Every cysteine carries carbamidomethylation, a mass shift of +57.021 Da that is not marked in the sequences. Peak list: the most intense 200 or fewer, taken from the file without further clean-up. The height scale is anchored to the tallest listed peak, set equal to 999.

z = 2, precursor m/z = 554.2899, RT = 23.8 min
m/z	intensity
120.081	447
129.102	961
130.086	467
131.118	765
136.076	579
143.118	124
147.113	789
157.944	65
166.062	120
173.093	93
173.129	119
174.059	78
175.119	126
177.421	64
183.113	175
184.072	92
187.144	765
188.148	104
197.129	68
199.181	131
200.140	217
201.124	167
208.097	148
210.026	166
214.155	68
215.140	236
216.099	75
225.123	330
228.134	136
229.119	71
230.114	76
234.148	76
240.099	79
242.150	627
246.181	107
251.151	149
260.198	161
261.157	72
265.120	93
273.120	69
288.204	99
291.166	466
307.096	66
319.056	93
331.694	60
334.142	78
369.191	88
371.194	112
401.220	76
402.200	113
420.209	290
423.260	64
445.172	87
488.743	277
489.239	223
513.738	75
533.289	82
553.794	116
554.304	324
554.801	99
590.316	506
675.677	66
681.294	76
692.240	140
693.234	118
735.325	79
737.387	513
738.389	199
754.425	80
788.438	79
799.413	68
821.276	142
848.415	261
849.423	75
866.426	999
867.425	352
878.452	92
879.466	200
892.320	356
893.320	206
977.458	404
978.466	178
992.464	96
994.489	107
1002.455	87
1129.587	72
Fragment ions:
y1+ +K	147.113
y2+ +S	234.148
y3+ +G	291.166
y4+ +E	420.209
y5+ +I	533.289
y6+ +G	590.316
y7+ +F	737.387
y7++	369.191
y8+ +E	866.426
y9+ +Q	994.489
b2+ +LQ	242.150
b3+ +E	371.194
y1-H2O+	129.102
y1-NH3+	130.086
y4-H2O+	402.200
y8-H2O+	848.415
y9-NH3+	977.458
y9-H2O++	488.743
b2-NH3+	225.123
a2+	214.155
int. EFG	334.142
imm(F)	120.081
y7+ isotope	738.389
y8-H2O+ isotope	849.423
y8+ isotope	867.425
y9-NH3+ isotope	978.466
Suggested sequence: LQEFGIEGSK
P(correct): 0.99
Modified residues: none | Formula: C49H78N12O17 | Monoisotopic mass: 1106.5608 Da | Explained intensity: 50% | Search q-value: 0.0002

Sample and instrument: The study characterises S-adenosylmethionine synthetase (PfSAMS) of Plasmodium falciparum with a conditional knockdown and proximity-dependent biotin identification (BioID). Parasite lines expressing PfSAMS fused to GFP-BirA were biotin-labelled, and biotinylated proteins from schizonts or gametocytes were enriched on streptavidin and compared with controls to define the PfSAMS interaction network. Sample conditions: organism: Plasmodium falciparum; strain: NF54; extract: streptavidin pull-down of biotinylated proteins; method: nanoLC-MS/MS Orbitrap Exploris 480 DDA positive mode. The digesting enzyme was trypsin. MS2 fragmentation method: HCD.